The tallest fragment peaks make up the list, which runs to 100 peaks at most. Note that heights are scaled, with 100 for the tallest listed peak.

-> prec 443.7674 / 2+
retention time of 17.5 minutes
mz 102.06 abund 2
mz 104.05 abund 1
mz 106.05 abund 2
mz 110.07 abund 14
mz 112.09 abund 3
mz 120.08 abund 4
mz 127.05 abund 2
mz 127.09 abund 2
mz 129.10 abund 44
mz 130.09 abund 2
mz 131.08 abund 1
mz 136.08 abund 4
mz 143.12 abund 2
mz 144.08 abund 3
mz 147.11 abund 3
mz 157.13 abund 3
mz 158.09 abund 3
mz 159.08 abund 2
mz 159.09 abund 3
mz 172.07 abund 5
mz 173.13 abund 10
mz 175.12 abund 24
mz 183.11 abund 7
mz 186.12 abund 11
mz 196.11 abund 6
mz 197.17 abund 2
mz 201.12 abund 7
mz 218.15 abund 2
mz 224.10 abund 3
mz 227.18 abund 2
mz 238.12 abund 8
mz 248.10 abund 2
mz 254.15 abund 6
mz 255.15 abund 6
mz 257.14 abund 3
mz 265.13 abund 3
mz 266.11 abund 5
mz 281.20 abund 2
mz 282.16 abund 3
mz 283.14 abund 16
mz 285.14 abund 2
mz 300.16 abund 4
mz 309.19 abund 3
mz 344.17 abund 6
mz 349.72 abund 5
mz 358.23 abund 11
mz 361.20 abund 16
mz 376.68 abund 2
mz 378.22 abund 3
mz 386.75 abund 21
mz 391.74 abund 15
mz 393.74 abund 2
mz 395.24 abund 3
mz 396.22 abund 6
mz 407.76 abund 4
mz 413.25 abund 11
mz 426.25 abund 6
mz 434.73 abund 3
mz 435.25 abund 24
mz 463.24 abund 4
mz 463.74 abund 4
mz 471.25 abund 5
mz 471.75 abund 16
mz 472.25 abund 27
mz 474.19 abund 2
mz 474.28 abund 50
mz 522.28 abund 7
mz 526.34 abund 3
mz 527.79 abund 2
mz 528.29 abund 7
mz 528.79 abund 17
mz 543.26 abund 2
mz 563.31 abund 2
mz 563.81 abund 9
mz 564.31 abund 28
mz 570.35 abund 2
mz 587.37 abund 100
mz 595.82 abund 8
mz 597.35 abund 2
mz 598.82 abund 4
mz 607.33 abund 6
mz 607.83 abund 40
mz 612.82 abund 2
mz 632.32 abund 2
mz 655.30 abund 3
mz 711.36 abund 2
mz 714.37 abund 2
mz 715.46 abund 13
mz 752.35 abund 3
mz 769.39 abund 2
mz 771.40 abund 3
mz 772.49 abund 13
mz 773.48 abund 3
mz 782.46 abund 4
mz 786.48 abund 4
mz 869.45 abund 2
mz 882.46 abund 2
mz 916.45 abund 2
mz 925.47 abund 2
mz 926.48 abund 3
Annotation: 587.37 is y4; 474.28 is y3; 175.12 is y1; 435.25 is prec-NH3^2+; 386.75 is y6^2+; 361.20 is y2; 283.14 is b3-NH3; 715.46 is y5; 186.12 is int GK; 413.25 is b4; 358.23 is y5^2+; 344.17 is y2-NH3; 396.22 is b4-NH3; 349.72 is y5-NH3^2+; 172.07 is b2; 300.16 is b3; 144.08 is a2; 282.16 is b3-H2O; 158.09 is y1-NH3; 526.34 is b5; 159.09 is imm W; 112.09 is imm R-NH3; 227.18 is int LI
Candidate sequences:
1) NGKLIWR | secure, 99%
Mods: none | Calculated mass: 885.5185 Da | Cleavages seen: 6 of 6 | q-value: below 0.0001 | Protein match: Redoxin domain protein (Amuc_0260, B2UMF4) | Position in protein: 162-168 | Taxon: Akkermansia muciniphila | Order taken from the database: none

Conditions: Source species: Akkermansia muciniphila ATCC BAA-835. Sample conditions: strain: MucT (ATCC BAA-835); material: cells; medium: basal medium; treatment: vehicle control; time: 21 h. The digesting enzyme was trypsin. Data were collected with HCD fragmentation on Orbitrap Exploris 480.